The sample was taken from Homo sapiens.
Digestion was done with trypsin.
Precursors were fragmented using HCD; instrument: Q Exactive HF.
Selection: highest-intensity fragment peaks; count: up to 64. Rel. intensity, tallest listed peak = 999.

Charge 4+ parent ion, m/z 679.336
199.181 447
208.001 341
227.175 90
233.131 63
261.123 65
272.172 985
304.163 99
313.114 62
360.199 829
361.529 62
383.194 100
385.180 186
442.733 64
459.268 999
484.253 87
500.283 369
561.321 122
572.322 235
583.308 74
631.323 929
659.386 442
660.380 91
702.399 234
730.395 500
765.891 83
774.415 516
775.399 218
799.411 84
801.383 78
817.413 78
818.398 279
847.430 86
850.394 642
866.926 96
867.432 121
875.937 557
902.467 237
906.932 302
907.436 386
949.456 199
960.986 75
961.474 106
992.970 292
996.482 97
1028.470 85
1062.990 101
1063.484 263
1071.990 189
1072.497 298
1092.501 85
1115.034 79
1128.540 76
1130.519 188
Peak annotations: 360.199 [y(3)]; 459.268 [y(4)]; 659.386 [y(6)]; 774.415 [y(7)]; 902.467 [y(8)]; 765.891 [y(13)++]; 847.430 [y(14)++]; 875.937 [y(15)++]; 949.456 [y(16)++]; 992.970 [y(17)++]; 500.283 [b(4)]; 631.323 [b(5)]; 730.395 [b(6)]; 817.413 [b(7)]; 850.394 [b(14)++]; 906.932 [b(15)++]; 1028.470 [b(17)++]; 1071.990 [b(18)++]; 1128.540 [b(19)++]; 442.733 [y(8)-H2O++]; 866.926 [y(15)-H2O++]; 867.432 [y(15)-NH3++]; 799.411 [b(7)-H2O]; 1062.990 [b(18)-H2O++]; 1063.484 [b(18)-NH3++]; 702.399 [a(6)]; 907.436 [b(15)++ isotope]; 1072.497 [b(18)++ isotope]
Best match: RTELMVSM[+15.9949]GYTREEIQDSLVGQR
Est. probability: 0.99
Next best: none
Modifications: oxidation on M8
Chemical formula: C112H188N34O40S2
Explained intensity: 68%
Cleavages seen: 14 of 22
Protein: Serine/threonine-protein kinase MARK2 (MARK2, Q7KZI7)
Organism: Homo sapiens